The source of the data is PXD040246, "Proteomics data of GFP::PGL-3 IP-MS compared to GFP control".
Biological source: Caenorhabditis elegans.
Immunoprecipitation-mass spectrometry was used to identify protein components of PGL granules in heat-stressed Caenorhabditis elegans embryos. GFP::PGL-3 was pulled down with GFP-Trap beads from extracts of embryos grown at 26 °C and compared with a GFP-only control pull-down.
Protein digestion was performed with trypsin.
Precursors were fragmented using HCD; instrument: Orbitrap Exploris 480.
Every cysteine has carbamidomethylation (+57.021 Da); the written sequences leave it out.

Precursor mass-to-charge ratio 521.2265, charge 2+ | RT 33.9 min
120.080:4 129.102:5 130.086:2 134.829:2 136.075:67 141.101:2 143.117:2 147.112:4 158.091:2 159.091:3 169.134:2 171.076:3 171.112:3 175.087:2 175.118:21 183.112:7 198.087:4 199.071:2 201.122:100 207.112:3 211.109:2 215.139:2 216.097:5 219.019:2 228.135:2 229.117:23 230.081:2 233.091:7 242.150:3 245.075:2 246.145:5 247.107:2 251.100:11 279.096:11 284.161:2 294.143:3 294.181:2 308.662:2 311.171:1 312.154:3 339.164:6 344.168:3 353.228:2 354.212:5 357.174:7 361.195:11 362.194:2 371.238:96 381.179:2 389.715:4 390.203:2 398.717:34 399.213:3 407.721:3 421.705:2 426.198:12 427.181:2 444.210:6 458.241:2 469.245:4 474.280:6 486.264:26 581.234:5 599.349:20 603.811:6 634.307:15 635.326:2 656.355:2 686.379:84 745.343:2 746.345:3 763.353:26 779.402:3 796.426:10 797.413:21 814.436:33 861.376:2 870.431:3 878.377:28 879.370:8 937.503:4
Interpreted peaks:
m/z 136.075: imm. Y
m/z 878.377: y6
m/z 763.353: y5
m/z 175.118: y1
m/z 634.307: y4
m/z 251.100: a2
m/z 279.096: b2
m/z 361.195: y2
m/z 474.280: y3
m/z 159.091: imm. W
m/z 344.168: y2-NH3
m/z 745.343: y5-H2O
m/z 158.091: y1-NH3
Best candidate: YDECLWR - confident
PTMs: only the fixed ones | Molecular formula: C46H64N12O14S | Theoretical neutral mass: 1040.4386 Da | Explained intensity: 24% | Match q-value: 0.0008 | From protein: DAF-15 (daf-15, Q68TI8) | Protein positions: 1383-1389 | Organism: Caenorhabditis elegans | Measured neutral mass: 1040.438 Da | Order taken from the database: none